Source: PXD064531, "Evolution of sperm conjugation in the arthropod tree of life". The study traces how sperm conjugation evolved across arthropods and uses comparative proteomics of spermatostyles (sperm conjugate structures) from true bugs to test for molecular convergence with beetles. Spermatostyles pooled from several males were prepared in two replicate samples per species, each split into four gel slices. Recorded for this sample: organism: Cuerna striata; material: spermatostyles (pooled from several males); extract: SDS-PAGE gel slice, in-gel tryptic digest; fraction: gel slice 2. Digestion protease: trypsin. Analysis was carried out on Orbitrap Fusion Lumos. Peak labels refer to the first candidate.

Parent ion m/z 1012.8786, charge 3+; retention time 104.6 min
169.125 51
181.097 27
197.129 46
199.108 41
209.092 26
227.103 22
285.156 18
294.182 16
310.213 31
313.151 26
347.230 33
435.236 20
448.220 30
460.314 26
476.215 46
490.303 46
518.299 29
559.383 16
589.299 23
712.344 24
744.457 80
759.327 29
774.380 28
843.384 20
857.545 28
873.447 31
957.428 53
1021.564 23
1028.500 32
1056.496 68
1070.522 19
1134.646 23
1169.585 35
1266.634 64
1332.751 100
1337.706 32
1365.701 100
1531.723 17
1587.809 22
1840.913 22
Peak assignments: 347.230 [y3 +TVK], 460.314 [y4 +I], 559.383 [y5 +V], 744.457 [y7 +GQ], 857.545 [y8 +I], 1134.646 [y10 +NY], 1332.751 [y12 +PT], 227.103 [b2 +EP], 209.092 [b2-18], 518.299 [b5-18], 1587.809 [b15-18], 199.108 [a2], 285.156 [int(GQV)], 310.213 [int(IPV)], 313.151 [int(PTN)], 435.236 [int(PTVH)], 448.220 [int(NYIG)], 476.215 [int(PTNY)], 589.299 [int(PTNYI)], 712.344 [int(PTVHYN)]
Sequences that fit: {"EPIPVLPTVHYNMGGVPTNYIGQVITVK": "good"}
PTMs: none
Calculated monoisotopic mass: 3035.6154 Da
Precursor error: -0.5 ppm
Intensity explained: 47%
Backbone bonds with an ion: 8 of 27
Precursor neutral mass: 3035.614 Da
Residues the ladder does not order: E1-P2, I3-V16, P17-T18, N19-Y20, G22-Q23, T26-K28